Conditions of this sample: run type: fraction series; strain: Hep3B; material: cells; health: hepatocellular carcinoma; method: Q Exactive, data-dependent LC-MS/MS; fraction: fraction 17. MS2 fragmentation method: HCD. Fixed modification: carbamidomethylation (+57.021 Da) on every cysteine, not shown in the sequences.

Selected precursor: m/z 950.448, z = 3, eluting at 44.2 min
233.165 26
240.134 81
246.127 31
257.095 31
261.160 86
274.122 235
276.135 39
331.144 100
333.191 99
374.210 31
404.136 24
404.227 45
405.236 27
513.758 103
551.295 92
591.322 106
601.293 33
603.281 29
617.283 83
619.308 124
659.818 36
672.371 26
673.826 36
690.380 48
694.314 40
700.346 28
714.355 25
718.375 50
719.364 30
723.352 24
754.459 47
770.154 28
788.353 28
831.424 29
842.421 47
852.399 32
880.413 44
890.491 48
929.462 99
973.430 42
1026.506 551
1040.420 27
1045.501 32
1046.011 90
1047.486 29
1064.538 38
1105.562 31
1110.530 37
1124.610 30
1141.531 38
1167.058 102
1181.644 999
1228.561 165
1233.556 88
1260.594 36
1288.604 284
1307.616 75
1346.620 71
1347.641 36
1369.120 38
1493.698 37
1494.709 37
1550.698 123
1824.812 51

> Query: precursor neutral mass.
The value is 2848.322 Da, the product of (m/z − 1.00728) and 3.

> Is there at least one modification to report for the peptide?
None to report.

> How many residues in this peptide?
Peptide length = 24 residues.

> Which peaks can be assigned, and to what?
y2 333.19, y3 404.23, y4 551.30, y5 714.36, y7 842.42, y8 929.46, y9 1026.51, y9++ 513.76, y10 1141.53, y11 1228.56, y18++ 1045.50, y20++ 1167.06, y22++ 1288.60, b2 274.12, b3 331.14, b8 973.43, b10 1233.56, b10++ 617.28, b11 1346.62, b11++ 673.83, b12 1493.70, a2 246.13, int LF-CO 233.17, int LF 261.16, int FQ 276.14, int PYL 374.21, int CGW 404.14, b12 isotope 1494.71

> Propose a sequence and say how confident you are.
ICGWNEGRPYLFQSDPSGAYFAWK, confident

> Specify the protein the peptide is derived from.
Proteasome subunit alpha type-2 (PSMA2, P25787), residues 136 to 159.

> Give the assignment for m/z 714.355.
The ion observed at m/z 714.355 is y5. It represents the last 5 residues (YFAWK), charge 1+.

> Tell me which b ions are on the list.
b2, b3, b8, b10, b11 and b12.